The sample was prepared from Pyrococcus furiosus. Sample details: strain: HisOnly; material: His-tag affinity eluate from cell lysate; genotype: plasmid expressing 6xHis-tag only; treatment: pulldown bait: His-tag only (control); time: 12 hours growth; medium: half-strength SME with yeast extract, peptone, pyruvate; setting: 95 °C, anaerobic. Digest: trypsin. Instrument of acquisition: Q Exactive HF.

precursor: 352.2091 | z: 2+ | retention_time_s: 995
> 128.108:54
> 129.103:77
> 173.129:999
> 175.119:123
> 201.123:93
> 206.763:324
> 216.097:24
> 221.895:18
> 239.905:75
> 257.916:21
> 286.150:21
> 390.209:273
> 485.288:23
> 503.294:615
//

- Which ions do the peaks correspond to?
  173.129 a2, 175.119 y1, 201.123 b2, 216.097 int. GAS, 390.209 y4, 485.288 y5-18, 503.294 y5

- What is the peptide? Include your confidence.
  1. LSLGASR (prob. 0.90)

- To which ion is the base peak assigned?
  Peak m/z 173.129 -> a2: the first 2 residues (LS), charge 1+, minus CO.

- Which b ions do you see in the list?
  b2.